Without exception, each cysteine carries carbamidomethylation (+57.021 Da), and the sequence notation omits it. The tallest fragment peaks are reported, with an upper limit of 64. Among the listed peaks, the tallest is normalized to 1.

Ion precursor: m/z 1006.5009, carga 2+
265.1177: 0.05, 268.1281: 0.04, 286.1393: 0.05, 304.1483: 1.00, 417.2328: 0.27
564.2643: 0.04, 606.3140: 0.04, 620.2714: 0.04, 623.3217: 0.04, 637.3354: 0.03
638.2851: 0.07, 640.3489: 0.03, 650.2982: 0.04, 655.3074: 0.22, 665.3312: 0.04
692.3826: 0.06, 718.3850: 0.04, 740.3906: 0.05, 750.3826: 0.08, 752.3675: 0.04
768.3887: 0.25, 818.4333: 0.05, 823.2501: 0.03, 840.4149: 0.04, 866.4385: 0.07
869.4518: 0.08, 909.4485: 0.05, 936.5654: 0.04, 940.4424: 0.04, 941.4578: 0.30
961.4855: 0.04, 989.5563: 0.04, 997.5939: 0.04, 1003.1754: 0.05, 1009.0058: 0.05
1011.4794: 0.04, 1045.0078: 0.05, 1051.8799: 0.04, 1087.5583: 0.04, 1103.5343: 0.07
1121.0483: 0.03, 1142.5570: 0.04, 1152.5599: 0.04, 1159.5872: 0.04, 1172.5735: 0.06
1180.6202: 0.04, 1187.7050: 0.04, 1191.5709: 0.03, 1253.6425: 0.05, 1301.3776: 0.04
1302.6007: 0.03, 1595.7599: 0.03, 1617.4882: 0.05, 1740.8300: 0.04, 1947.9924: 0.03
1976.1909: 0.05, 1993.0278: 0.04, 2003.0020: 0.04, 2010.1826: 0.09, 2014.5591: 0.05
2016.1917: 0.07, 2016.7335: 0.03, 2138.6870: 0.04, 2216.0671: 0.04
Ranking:
* TYYNLITSFSELYLPST (confidence 90%)
Calculated mass: 2010.9826 Da; Share of listed intensity explained: 46%; Bonds covered: 6 of 16; Protein: Enolase-phosphatase E1 (Enoph1, Q8BGB7); Location: 241-257; Protein's organism: Mus musculus; Stretches of unproven order: T1-Y2, Y3-L5, T7-F9, S10-Y13, P15-T17
Ions assigned: y3 = 304.1483, y4 = 417.2328, b6 = 768.3887, b5 = 655.3074, b6-H2O = 750.3826, b9 = 1103.5343, b5-NH3 = 638.2851, a6 = 740.3906, y8 = 909.4485, b2 = 265.1177, y3-H2O = 286.1393, b13 = 1595.7599

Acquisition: Origin (species): Mus musculus. Conditions of this sample: treatment: proximity-dependent biotinylation of Lima1 interactors; extract: anti-biotin antibody enrichment of biotinylated peptides. Peptides were generated by digestion with trypsin. The instrument was timsTOF Pro. Fragment peaks have been charge-reduced to 1+ wherever their charge could be determined.